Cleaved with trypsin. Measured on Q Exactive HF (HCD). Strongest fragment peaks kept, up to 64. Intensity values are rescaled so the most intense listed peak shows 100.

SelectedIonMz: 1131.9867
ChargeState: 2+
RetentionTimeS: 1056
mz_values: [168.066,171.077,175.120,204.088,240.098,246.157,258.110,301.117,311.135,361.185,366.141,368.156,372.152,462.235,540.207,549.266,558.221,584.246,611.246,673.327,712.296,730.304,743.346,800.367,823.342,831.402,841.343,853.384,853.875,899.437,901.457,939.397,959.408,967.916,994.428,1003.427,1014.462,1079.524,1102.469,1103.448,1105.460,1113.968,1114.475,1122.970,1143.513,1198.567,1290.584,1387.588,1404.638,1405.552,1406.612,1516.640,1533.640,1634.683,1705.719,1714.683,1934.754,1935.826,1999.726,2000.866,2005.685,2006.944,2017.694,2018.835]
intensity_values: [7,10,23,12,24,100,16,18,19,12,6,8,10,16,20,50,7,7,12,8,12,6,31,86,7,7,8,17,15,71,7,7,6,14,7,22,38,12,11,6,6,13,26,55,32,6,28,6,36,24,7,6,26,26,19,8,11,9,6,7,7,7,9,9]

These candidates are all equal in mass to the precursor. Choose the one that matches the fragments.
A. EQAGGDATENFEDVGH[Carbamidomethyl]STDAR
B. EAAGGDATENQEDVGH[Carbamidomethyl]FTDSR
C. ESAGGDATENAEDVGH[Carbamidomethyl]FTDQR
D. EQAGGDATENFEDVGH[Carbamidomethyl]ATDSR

Candidate A. Count of matched b and y ions: 23 for A, 4 for B, 1 for C and 20 for D.

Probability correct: 90%
Explained peaks: 175.12 (y1) | 240.10 (b2-H2O) | 246.16 (y2) | 258.11 (b2) | 301.12 (internal-AGGD) | 311.14 (b3-H2O) | 361.19 (y3) | 368.16 (b4-H2O) | 462.24 (y4) | 540.21 (b6-H2O) | 549.27 (y5) | 558.22 (b6) | 611.25 (b7-H2O) | 712.30 (b8-H2O) | 730.30 (b8) | 743.35 (y6) | 800.37 (y7) | 841.34 (b9-H2O) | 853.38 (y15^2+) | 899.44 (y8) | 939.40 (y17^2+) | 959.41 (y18-NH3^2+) | 967.92 (y18^2+) | 994.43 (y19-H2O^2+) | 1003.43 (y19^2+) | 1014.46 (y9) | 1102.47 (b11-H2O) | 1103.45 (b11-NH3) | 1122.97 (precursor-H2O^2+) | 1143.51 (y10) | 1290.58 (y11) | 1387.59 (y12-NH3) | 1404.64 (y12) | 1516.64 (y13-NH3) | 1533.64 (y13) | 1634.68 (y14) | 1705.72 (y15) | 1714.68 (b16)